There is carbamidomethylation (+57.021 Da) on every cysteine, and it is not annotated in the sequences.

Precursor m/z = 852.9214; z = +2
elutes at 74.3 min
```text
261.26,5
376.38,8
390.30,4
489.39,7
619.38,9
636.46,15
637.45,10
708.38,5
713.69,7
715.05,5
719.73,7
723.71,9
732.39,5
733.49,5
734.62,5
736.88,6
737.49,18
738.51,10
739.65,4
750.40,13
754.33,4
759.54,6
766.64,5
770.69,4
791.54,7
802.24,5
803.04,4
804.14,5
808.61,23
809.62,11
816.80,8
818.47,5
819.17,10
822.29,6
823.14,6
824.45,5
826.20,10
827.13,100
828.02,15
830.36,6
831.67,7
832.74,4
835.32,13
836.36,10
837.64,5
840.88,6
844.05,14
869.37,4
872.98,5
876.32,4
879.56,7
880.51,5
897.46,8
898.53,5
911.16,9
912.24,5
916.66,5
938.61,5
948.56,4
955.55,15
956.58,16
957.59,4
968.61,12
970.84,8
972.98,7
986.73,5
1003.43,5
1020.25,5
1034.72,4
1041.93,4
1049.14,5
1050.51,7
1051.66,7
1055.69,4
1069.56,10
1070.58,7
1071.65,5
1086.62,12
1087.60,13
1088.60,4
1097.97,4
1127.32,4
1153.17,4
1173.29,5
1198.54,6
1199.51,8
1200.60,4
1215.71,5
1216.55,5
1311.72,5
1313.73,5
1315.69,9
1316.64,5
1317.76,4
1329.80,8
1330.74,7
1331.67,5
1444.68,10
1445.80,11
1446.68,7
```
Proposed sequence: FIETQMFATFIDNK
ID confidence: near certain
Alternatives: none found
Modifications: none
Molecular formula: C79H117N17O23S
Mass error: +3.1 ppm
Backbone bonds with an ion: 8 of 13
Taxon: Mus musculus
Stretches of unproven order: F1-E3, T4-Q5, D12-K14
Identified fragments: {"376.38": "y3", "390.30": "b3", "489.39": "y4", "619.38": "b5", "636.46": "y5", "732.39": "b6-H2O", "737.49": "y6", "738.51": "y6+i", "750.40": "b6", "791.54": "y7-NH3", "808.61": "y7", "809.62": "y7+i", "844.05": "p-H2O^2", "879.56": "b7-H2O", "897.46": "b7", "898.53": "b7+i", "938.61": "y8-NH3", "955.55": "y8", "968.61": "b8", "1069.56": "b9", "1070.58": "b9+i", "1086.62": "y9", "1198.54": "b10-H2O", "1199.51": "b10-NH3", "1200.60": "b10-NH3+i", "1311.72": "b11-H2O", "1315.69": "y11", "1316.64": "y11+i", "1329.80": "b11", "1330.74": "b11+i", "1444.68": "y12 or b12"}

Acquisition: The sample material stems from Mus musculus. Sample conditions: run type: fraction series; material: brain; extract: whole proteome, in-gel tryptic digest; fraction: 4. Digestion: trypsin. Peptides were fragmented with CID and the spectra were recorded on LTQ Orbitrap. Fragment masses are of low resolution, good to about 0.5 m/z.